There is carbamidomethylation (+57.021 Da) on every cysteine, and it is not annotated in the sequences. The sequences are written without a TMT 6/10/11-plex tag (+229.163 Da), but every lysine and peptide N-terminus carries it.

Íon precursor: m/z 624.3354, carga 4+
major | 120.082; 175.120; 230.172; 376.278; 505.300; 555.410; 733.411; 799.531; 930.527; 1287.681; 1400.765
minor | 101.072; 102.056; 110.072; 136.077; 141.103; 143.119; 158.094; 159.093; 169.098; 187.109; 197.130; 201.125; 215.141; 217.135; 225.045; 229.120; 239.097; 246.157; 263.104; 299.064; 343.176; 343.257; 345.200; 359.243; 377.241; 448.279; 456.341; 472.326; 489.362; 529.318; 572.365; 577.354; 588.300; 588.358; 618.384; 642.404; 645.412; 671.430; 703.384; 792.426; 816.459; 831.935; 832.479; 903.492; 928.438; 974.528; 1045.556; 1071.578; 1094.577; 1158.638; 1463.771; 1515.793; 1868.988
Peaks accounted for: 376.278 = y1; 246.157 = y2 2+; 588.358 = y3; 703.384 = y4; 930.527 = y6; 1045.556 = y7; 1158.638 = y8; 1287.681 = y9; 1400.765 = y10; 1515.793 = y11; 831.935 = y12 2+; 377.241 = b1; 448.279 = b2; 505.300 = b3; 618.384 = b4; 733.411 = b5; 832.479 = b6; 1094.577 = b8; 201.125 = int(ID-CO); 229.120 = int(ID); 263.104 = int(FD); 343.176 = int(DAR); 102.056 = E immonium; 120.082 = F immonium; 230.172 = cleaved tag
Peptide candidates:
- FAGIDVFDIELDARDPDK, 99%
PTMs: only the fixed ones; Calculated monoisotopic mass: 2493.3157 Da; Precursor error: -1.3 ppm; Matched intensity: 59%; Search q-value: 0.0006; Organism: Cupriavidus necator; Observed mass: 2493.312 Da; Residues the ladder does not order: A13-R14

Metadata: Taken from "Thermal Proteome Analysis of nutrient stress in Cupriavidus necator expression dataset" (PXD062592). The sample was prepared from Cupriavidus necator H16. Experimental condition: strain: H16; material: cells. Proteolytic enzyme: trypsin. Run on Q Exactive. The peak lists were processed by MaxQuant, which moves fragments of known charge to their 1+ m/z.